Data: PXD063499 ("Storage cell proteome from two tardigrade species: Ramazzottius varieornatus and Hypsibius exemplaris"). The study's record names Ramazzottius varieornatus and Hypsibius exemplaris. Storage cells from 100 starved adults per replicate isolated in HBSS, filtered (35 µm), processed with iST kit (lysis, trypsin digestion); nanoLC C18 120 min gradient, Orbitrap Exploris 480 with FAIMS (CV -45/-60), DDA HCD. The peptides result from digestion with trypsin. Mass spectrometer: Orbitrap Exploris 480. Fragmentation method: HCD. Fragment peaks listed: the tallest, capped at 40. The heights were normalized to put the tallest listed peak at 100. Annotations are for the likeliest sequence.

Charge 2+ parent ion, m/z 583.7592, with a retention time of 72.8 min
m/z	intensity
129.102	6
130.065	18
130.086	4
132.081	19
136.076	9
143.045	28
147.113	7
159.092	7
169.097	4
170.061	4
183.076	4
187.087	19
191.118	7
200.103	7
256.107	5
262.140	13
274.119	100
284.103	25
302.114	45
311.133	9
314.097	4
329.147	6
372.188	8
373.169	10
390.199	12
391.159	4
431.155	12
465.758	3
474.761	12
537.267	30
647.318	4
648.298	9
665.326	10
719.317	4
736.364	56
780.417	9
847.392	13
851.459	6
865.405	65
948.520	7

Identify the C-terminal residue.
Lysine (K).

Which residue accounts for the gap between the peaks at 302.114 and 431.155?
The gap amounts to 129.041; the matching residue is glutamate (E) at residue mass 129.043.

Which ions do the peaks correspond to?
147.11 y(1)+ +K, 262.14 y(2)+ +D, 390.20 y(3)+ +Q, 537.27 y(4)+ +F, 665.33 y(5)+ +Q, 736.36 y(6)+ +A, 865.41 y(7)+ +E, 302.11 b(2)+ +DW, 431.16 b(3)+ +E, 129.10 y(1)-H2O+, 130.09 y(1)-NH3+, 372.19 y(3)-H2O+, 373.17 y(3)-NH3+, 647.32 y(5)-H2O+, 648.30 y(5)-NH3+, 847.39 y(7)-H2O+, 284.10 b(2)-H2O+, 274.12 a(2)+, 200.10 internal AQ, 311.13 internal EAQ-H2O, 329.15 internal EAQ, 391.16 internal FQD, 159.09 imm(W)

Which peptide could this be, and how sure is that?
DWEAQFQDK (prob. 99%)

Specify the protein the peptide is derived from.
Cytochrome b5 heme-binding domain-containing protein (RvY_11777-1, A0A1D1VHB0, Ramazzottius varieornatus), residues 171 to 179.

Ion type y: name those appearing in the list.
y1, y2, y3, y4, y5, y6 and y7.

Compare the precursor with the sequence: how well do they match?
Error in ppm: -0.1 (calculated m/z 583.7593).